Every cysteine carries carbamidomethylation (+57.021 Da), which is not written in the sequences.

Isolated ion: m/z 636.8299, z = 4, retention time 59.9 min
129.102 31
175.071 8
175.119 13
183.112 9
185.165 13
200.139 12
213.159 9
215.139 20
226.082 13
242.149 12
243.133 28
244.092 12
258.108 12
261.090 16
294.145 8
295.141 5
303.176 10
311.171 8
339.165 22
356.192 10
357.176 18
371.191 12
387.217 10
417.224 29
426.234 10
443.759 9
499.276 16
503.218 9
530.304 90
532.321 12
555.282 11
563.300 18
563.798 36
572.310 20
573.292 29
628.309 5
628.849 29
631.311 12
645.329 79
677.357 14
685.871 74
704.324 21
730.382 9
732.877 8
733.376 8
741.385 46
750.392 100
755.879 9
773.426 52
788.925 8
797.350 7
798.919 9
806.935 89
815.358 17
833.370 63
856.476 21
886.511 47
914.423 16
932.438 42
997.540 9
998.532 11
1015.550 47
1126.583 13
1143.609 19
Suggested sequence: DSKLEMEVLENLQELKDLNQR
Probability correct: 0.99
Competing matches: -
Molecular formula: C107H182N30O39S | Error: +0.1 ppm | Intensity explained: 90% | From protein: Splicing factor YJU2 (YJU2, Q9BW85) | Location: 143-163 | Protein's organism: Homo sapiens | Neutral mass: 2543.290 Da | Residues the ladder does not order: D1-E5
Peak labels:
129.102 31 [unknown]
175.071 8 [a2+]
175.119 13 [y1+]
183.112 9 [unknown]
185.165 13 [int(VL-CO)]
200.139 12 [unknown]
213.159 9 [int(VL)]
215.139 20 [int(LE-CO)]
226.082 13 [int(EN-H2O)]
242.149 12 [int(LQ)]
243.133 28 [int(LE)]
244.092 12 [int(EN)]
258.108 12 [int(QE)]
261.090 16 [int(EM)]
294.145 8 [unknown]
295.141 5 [unknown]
303.176 10 [y2+]
311.171 8 [unknown]
339.165 22 [int(LEN-H2O)]
356.192 10 [int(NLQ)]
357.176 18 [int(LEN)]
371.191 12 [int(LQE)]
387.217 10 [y6++]
417.224 29 [y3+]
426.234 10 [b4-H2O+]
443.759 9 [y7++]
499.276 16 [y8-H2O++]
503.218 9 [int(LEME)]
530.304 90 [y4+]
532.321 12 [unknown]
555.282 11 [b5-H2O+]
563.300 18 [y9-H2O++]
563.798 36 [y9-NH3++]
572.310 20 [y9++]
573.292 29 [b5+]
628.309 5 [y5-NH3+]
628.849 29 [y10++]
631.311 12 [unknown]
645.329 79 [y5+]
677.357 14 [y11-NH3++]
685.871 74 [y11++]
704.324 21 [b6+]
730.382 9 [unknown]
732.877 8 [unknown]
733.376 8 [unknown]
741.385 46 [y12-H2O++]
750.392 100 [y12++]
755.879 9 [unknown]
773.426 52 [y6+]
788.925 8 [unknown]
797.350 7 [unknown]
798.919 9 [unknown]
806.935 89 [y13++]
815.358 17 [b7-H2O+]
833.370 63 [b7+]
856.476 21 [y14++]
886.511 47 [y7+]
914.423 16 [b8-H2O+]
932.438 42 [b8+]
997.540 9 [y8-H2O+]
998.532 11 [y8-NH3+]
1015.550 47 [y8+]
1126.583 13 [y9-NH3+]
1143.609 19 [y9+]

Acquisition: Derived from Homo sapiens. Protein cleavage by trypsin. Precursor fragmentation: HCD.